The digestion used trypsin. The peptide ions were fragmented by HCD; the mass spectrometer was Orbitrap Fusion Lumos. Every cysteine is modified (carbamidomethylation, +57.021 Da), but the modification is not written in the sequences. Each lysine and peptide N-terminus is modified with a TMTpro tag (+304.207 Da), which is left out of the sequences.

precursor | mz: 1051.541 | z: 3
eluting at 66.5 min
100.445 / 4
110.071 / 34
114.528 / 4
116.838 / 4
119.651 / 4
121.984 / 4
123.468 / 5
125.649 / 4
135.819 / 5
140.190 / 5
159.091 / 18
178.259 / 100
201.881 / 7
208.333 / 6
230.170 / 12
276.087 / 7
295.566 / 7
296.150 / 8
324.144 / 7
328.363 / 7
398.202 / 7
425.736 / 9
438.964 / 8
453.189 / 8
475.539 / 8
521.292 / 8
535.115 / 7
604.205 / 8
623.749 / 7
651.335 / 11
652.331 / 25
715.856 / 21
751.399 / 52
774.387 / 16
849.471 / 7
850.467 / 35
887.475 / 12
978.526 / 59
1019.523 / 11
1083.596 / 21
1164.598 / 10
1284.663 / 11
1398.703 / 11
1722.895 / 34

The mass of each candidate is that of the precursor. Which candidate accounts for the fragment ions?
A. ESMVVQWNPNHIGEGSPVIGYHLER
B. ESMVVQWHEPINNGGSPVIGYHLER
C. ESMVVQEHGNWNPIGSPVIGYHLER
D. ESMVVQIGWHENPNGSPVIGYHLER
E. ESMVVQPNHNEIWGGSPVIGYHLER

ESMVVQWHEPINNGGSPVIGYHLER, listed as B.

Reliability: 0.99
Labelled peaks: {"y6": 774.387, "y7 +I": 887.475, "y9 +PV": 1083.596, "y12 +GGS": 1284.663, "y13 +N": 1398.703, "y16 +PIN": 1722.895, "b2 +ES": 521.292, "b3 +M": 652.331, "b4 +V": 751.399, "b5 +V": 850.467, "b6 +Q": 978.526, "b7 +W": 1164.598, "b8++ +H": 651.335, "b9++ +E": 715.856, "internal-WH-CO": 296.150, "internal-WH": 324.144, "internal-WHE": 453.189, "imm H": 110.071, "imm W": 159.091}